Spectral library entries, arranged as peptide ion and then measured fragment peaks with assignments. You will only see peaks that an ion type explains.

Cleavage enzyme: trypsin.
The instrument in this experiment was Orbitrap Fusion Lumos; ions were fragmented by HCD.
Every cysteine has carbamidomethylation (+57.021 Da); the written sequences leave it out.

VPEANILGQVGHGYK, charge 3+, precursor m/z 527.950
136.075:42 <Y immonium>
147.112:20 <y1>
169.133:15 <a2>
197.128:13 <b2>
330.675:11 <y6²⁺>
367.196:11 <y3>
423.215:9 <y8²⁺>
479.755:9 <y9²⁺>
494.927:90 <y14³⁺>
504.254:10 <y4>
511.249:18 <b5>
561.275:45 <y5>
596.338:8 <a6>
624.333:41 <b6>
628.841:10 <y12²⁺>
660.343:33 <y6>
741.886:34 <y14²⁺>
788.401:10 <y7>
828.398:13 <y8-NH3>
845.423:100 <y8>
922.492:9 <b9>
958.504:26 <y9>
Probability: 99%

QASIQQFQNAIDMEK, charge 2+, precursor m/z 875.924
147.112:24 <y1>
172.107:32 <a2>
173.128:30 <internal SI-CO>
182.092:20 <b2-H2O>
183.076:21 <b2-NH3>
200.102:74 <b2>
201.123:9 <internal SI>
242.149:13 <internal IQ>
257.124:28 <internal QQ>
258.144:23 <y2-H2O>
269.124:56 <b3-H2O>
270.107:16 <b3-NH3>
276.134:10 <internal QF>
276.155:27 <y2>
287.135:42 <b3>
329.181:12 <internal SIQ>
372.224:7 <a4>
382.208:38 <b4-H2O>
383.192:26 <b4-NH3>
390.177:7 <internal FQN>
400.218:14 <b4>
404.192:9 <internal QQF>
407.195:54 <y3>
414.198:8 <internal NAID>
457.240:6 <internal SIQQ>
461.213:8 <internal FQNA>
504.210:5 <y4-H2O>
510.266:19 <b5-H2O>
511.251:18 <b5-NH3>
522.222:100 <y4>
528.277:10 <b5>
635.306:37 <y5>
638.324:13 <b6-H2O>
639.309:18 <b6-NH3>
667.314:18 <y11-H2O²⁺>
706.343:36 <y6>
785.392:13 <b7-H2O>
786.380:12 <b7-NH3>
803.357:11 <y7-NH3>
820.385:56 <y7>
866.918:55 <parent-H2O²⁺>
913.450:10 <b8-H2O>
930.435:9 <y8-H2O>
931.419:49 <y8-NH3>
948.443:46 <y8>
1078.490:6 <y9-NH3>
1095.511:97 <y9>
1205.560:13 <y10-H2O>
1206.545:39 <y10-NH3>
1211.617:7 <b11-H2O>
1223.570:71 <y10>
1326.642:15 <b12-H2O>
1333.621:12 <y11-H2O>
1334.606:58 <y11-NH3>
1351.628:54 <y11>
1464.712:24 <y12>
1551.739:31 <y13>
1552.743:33 <y13 M+1>
1587.711:7 <b14-NH3>
Probability: 99%